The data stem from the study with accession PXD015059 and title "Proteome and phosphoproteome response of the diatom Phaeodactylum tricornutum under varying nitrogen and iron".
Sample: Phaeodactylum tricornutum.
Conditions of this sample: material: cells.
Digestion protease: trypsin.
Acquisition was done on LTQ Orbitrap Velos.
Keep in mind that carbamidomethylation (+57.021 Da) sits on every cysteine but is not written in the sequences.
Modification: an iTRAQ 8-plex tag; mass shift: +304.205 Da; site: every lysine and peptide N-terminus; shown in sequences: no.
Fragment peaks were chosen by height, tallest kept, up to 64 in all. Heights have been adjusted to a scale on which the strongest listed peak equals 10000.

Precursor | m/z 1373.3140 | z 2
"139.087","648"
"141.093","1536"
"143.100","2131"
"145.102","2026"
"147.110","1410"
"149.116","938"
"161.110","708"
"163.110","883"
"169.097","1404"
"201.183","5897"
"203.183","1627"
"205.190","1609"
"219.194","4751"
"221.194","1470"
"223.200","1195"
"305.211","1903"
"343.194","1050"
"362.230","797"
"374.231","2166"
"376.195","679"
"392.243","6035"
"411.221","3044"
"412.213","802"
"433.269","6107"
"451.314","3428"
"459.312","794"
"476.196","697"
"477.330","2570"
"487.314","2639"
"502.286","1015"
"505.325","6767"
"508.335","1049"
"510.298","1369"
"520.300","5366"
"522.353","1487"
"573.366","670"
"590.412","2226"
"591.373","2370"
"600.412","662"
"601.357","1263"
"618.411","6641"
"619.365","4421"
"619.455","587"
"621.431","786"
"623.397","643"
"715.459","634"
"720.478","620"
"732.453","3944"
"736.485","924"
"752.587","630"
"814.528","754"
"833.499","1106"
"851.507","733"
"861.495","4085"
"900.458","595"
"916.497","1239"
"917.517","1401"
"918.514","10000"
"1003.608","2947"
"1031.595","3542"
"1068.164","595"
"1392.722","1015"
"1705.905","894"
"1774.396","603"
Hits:
1. SLLPVKGDDTFLDLTAK (prob. 99%)
Monoisotopic mass: 2744.6092 Da
Explained intensity: 30%
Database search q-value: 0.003
Measured neutral mass: 2744.613 Da
Labelled peaks:
"139.087","648" <?>
"141.093","1536" <?>
"143.100","2131" <?>
"145.102","2026" <?>
"147.110","1410" <?>
"149.116","938" <?>
"161.110","708" <?>
"163.110","883" <?>
"169.097","1404" <?>
"201.183","5897" <?>
"203.183","1627" <?>
"205.190","1609" <?>
"219.194","4751" <?>
"221.194","1470" <?>
"223.200","1195" <?>
"305.211","1903" <cleaved tag>
"343.194","1050" <?>
"362.230","797" <?>
"374.231","2166" <?>
"376.195","679" <?>
"392.243","6035" <b1>
"411.221","3044" <?>
"412.213","802" <?>
"433.269","6107" <?>
"451.314","3428" <y1>
"459.312","794" <?>
"476.196","697" <?>
"477.330","2570" <a2>
"487.314","2639" <b2-H2O>
"502.286","1015" <?>
"505.325","6767" <b2>
"508.335","1049" <?>
"510.298","1369" <?>
"520.300","5366" <?>
"522.353","1487" <y2>
"573.366","670" <?>
"590.412","2226" <a3>
"591.373","2370" <?>
"600.412","662" <?>
"601.357","1263" <?>
"618.411","6641" <b3>
"619.365","4421" <?>
"619.455","587" <?>
"621.431","786" <?>
"623.397","643" <y3>
"715.459","634" <b4>
"720.478","620" <?>
"732.453","3944" <?>
"736.485","924" <y4>
"752.587","630" <?>
"814.528","754" <b5>
"833.499","1106" <y5-H2O>
"851.507","733" <y5>
"861.495","4085" <?>
"900.458","595" <?>
"916.497","1239" <int(PVKGDD)>
"917.517","1401" <?>
"918.514","10000" <?>
"1003.608","2947" <?>
"1031.595","3542" <?>
"1068.164","595" <?>
"1392.722","1015" <?>
"1705.905","894" <?>
"1774.396","603" <?>